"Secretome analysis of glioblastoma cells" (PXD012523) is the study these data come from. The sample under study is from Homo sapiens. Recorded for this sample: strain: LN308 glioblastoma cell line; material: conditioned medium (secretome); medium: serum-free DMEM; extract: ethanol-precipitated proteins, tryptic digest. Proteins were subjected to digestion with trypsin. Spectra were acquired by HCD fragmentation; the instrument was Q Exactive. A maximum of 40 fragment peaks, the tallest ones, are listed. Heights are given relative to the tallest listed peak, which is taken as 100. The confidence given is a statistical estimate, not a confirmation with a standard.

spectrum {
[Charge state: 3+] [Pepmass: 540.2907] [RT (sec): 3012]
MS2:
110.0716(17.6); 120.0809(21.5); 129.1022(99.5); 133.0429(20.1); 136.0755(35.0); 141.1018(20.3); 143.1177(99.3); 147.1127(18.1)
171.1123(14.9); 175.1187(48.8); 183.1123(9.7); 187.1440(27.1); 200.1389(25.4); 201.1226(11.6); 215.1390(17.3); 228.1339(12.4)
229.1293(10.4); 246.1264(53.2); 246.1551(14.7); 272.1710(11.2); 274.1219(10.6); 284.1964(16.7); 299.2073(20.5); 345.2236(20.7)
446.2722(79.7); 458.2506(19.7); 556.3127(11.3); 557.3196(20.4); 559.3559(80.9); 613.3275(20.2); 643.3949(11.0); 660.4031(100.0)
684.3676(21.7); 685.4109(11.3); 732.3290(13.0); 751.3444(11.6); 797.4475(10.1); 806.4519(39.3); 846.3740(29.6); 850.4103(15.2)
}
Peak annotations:
133.0429: immonium C(cam)
141.1018: b2-H2O++
143.1177: a1
171.1123: b1
175.1187: y1
183.1123: internal TV-H2O
187.1440: internal LT-CO
200.1389: internal NL-CO
201.1226: internal TV
215.1390: internal LT
228.1339: internal NL
229.1293: y2-NH3
246.1551: y2
299.2073: b2
345.2236: y3
446.2722: y4
559.3559: y5
660.4031: y6
732.3290: b6
846.3740: b7
Call: [Carbamidomethyl]-IKGC[Carbamidomethyl]TDNLTLTVAR
Certainty: more likely than not
Could also be: IK[Carbamidomethyl]GC[Carbamidomethyl]TDNLTLTVAR (less likely)
These differ only in where the modification sits.
Neutral mass: 1617.850 Da